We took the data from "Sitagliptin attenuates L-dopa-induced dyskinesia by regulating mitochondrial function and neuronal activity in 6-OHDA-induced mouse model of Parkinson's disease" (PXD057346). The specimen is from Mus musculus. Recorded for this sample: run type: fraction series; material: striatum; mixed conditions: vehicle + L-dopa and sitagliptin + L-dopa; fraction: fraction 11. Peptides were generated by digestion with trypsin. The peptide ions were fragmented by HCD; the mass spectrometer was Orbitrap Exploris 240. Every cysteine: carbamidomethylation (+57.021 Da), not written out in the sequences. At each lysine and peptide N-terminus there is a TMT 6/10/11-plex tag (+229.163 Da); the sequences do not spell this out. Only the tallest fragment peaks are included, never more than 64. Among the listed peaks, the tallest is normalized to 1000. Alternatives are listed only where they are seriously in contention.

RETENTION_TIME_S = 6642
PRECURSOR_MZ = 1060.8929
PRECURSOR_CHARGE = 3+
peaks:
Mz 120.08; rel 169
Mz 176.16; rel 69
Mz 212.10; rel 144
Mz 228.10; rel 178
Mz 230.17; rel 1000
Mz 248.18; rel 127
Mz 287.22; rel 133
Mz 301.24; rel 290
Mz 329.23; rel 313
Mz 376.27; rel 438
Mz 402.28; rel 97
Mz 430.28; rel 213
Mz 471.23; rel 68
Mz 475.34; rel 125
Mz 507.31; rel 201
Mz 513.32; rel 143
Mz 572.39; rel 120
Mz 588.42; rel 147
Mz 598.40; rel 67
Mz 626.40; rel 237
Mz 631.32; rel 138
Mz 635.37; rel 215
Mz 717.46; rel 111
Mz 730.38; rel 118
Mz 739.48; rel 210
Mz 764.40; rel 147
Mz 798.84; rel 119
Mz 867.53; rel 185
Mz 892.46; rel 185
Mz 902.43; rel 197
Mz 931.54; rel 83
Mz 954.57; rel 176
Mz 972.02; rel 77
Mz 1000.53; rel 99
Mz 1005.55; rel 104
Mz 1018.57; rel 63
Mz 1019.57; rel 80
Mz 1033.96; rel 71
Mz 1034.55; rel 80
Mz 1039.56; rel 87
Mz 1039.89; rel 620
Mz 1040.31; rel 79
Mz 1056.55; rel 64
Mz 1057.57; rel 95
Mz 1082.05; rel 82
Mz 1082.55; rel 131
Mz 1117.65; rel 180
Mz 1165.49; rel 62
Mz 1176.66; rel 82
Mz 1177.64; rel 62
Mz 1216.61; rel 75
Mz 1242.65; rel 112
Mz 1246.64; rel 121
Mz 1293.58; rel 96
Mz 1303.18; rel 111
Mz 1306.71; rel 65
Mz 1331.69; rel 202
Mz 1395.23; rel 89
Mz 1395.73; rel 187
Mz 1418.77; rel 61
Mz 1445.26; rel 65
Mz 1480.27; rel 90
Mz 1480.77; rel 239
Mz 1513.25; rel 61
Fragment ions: y1+ at 376.27; y2+ at 507.31; y3+ at 635.37; y4+ at 764.40; y5+ at 892.46; y6+ at 1005.55; y16++ at 1082.05; b1+ at 329.23; b2+ at 430.28; b6+ at 931.54; b7+ at 1018.57; b3-CH4SO+ at 513.32; b4-CH4SO+ at 626.40; b5-CH4SO+ at 739.48; b6-CH4SO+ at 867.53; b7-CH4SO+ at 954.57; b10-H2O+ at 1331.69; a1+ at 301.24; a2+ at 402.28; prec-CH4SO+++ at 1039.56; imm. F at 120.08; whole tag at 230.17; b7+ 13C at 1019.57; y16++ 13C at 1082.55
Proposed sequence: VTM[+15.9949]ILQSPSFREELEGLIQEQMK [good]
PTMs: oxidation on M3
Calculated mass: 3179.6976 Da
Share of listed intensity explained: 51%
Bond coverage: 10 of 22
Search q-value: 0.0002
Protein match: Beta-adducin (Add2, Q9QYB8)
Residues: 54-76
Observed mass: 3179.657 Da